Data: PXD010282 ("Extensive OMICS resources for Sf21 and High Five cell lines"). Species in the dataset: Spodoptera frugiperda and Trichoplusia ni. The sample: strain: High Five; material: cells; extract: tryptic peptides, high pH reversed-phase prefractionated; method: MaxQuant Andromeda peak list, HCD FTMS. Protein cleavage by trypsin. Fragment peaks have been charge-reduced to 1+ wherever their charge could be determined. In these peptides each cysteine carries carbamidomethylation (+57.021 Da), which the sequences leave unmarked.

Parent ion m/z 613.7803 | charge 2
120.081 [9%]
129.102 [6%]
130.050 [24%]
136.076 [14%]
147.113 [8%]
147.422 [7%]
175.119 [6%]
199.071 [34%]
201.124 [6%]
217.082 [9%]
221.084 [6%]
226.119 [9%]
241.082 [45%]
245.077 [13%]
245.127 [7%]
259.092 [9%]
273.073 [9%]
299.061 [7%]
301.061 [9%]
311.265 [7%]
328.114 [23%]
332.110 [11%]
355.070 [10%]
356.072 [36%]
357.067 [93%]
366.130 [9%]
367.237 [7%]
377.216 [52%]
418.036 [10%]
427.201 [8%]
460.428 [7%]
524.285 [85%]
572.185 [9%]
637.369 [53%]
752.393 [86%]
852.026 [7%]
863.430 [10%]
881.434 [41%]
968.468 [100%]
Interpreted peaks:
m/z 175.119: y1 +R
m/z 377.216: y3 +TT
m/z 524.285: y4 +F
m/z 637.369: y5 +L
m/z 752.393: y6 +D
m/z 881.434: y7 +E
m/z 968.468: y8 +S
m/z 130.050: b1 +[Acetyl]-S
m/z 259.092: b2 +E
m/z 863.430: y7-H2O
m/z 241.082: b2-H2O
m/z 328.114: b3-H2O
m/z 572.185: b5-H2O
m/z 199.071: internal ES-H2O
m/z 217.082: internal ES
m/z 245.077: internal ED
m/z 332.110: internal SED
m/z 120.081: Imm-F
Assignment: [Acetyl]-SESEDLFTTR (0.99)
Modifications: acetylation on the N-terminus; Calculated mass: 1225.5463 Da; Precursor error: -0.2 ppm; Matched intensity: 69%; Bond coverage: 8 of 9; Source protein: Heme oxygenase (LOC113499275, A0A7E5W4D9); Position in protein: 2-11; Neutral mass: 1225.546 Da; Order taken from the database: none